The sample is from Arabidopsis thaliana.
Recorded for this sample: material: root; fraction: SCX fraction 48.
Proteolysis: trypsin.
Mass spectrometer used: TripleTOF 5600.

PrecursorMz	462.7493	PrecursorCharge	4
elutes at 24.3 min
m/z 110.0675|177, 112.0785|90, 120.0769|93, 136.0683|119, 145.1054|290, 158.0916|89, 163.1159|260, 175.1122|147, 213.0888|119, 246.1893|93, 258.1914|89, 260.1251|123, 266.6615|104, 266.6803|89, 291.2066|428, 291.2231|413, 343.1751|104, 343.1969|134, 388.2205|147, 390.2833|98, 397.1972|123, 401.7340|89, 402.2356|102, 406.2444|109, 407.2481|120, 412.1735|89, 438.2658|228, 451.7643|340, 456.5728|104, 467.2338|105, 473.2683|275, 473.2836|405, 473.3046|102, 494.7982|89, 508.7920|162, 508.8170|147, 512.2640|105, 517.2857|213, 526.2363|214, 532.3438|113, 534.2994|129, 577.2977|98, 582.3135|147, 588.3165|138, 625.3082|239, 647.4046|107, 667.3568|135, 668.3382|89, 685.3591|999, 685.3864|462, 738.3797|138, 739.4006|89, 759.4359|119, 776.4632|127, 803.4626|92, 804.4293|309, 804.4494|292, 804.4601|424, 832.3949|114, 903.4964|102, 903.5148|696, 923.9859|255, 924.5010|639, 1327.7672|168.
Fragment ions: 473.2836 -> y4, 588.3165 -> y5, 685.3591 -> y6, 832.3949 -> y7, 532.3438 -> b2, 804.4494 -> b5, 903.5148 -> b6, 582.3135 -> b8²⁺, 158.0916 -> y1-NH3, 667.3568 -> y6-H2O, 668.3382 -> y6-NH3, 924.5010 -> prec²⁺
Sequence: (+144.10)-K(+144.10)DTGNVLM(+15.99)PDAQVR
Certainty: 0.99
Monoisotopic mass: 1846.9815 Da
Mass error: -7.2 ppm
Matched intensity: 31%
Bonds covered: 7 of 13
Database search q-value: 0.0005
Observed mass: 1846.968 Da
Residues whose order the peaks leave open: K1-D2, T3-N5, A11-R14